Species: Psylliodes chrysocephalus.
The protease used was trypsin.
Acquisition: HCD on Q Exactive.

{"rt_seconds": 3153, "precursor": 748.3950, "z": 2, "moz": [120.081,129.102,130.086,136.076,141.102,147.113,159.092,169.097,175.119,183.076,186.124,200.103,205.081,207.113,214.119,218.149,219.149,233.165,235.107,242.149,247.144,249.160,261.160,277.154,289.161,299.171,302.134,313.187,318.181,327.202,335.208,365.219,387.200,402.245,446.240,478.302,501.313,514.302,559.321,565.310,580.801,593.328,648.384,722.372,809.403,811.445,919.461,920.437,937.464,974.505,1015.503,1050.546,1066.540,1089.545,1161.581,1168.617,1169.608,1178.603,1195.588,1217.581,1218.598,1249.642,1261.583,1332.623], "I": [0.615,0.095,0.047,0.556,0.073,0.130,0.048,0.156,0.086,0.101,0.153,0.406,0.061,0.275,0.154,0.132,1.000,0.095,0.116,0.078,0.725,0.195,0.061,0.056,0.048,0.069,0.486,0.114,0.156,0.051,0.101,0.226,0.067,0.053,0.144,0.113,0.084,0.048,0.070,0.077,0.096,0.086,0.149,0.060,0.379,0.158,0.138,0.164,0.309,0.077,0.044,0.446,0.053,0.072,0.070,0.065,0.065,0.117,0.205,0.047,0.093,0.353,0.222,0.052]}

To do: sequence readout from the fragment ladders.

The precursor m/z of 748.3950 at charge 2+ translates to a neutral mass of 1494.775 Da.

y-ion series, C-terminus onward, starting at 19.018 (water plus a proton):
y1 147.113: +128.095 = K
y2 218.149: +71.036 = A
y3 365.219: +147.070 = F
y4 478.302: +113.083 = L/I
y5 593.328: +115.026 = D
y6 722.372: +129.044 = E
y7 809.403: +87.031 = S
y8 937.464: +128.061 = Q
y9 1050.546: +113.082 = L/I
y10 1178.603: +128.057 = Q
y11 1249.642: +71.039 = A
MH+ minus the last y ion: 246.14 = possibly F + V

In the b series, reading runs from the N-terminus and begins at a proton (1.007):
b2 247.144: +246.137 = possibly F + V
b3 318.181: +71.037 = A
b4 446.240: +128.059 = Q
b5 559.321: +113.081 = L/I

Together the steps give {246.137}AQLQSEDLFAK, with each open stretch written as its mass. L is written for L/I.

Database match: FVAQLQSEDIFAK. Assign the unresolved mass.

Gap 246.137 -> FV (246.137)
Its calculated mass is 1494.772 Da, and the precursor gives 1494.775.

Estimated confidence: 99%
Marked peaks: 120.081 imm F, 129.102 y1-H2O, 130.086 y1-NH3, 147.113 y1, 200.103 int. AQ, 218.149 y2, 219.149 a2, 233.165 int. IF-CO, 242.149 int. QL, 247.144 b2, 261.160 int. IF, 299.171 int. VAQ, 313.187 int. AQL, 318.181 b3, 365.219 y3, 446.240 b4, 478.302 y4, 559.321 b5, 580.801 y10-H2O²⁺, 593.328 y5, 722.372 y6, 809.403 y7, 920.437 y8-NH3, 937.464 y8, 1050.546 y9, 1161.581 y10-NH3, 1178.603 y10, 1249.642 y11
Likely co-fragmented peptide: YAGDDYYFVINR (2+, m/z 748.35): 175.119 y1, 235.107 b2, 289.161 y2, 402.245 y3, 501.313 y4, 648.384 y5, 811.445 y6, 974.505 y7, 1261.583 y10, 1332.623 y11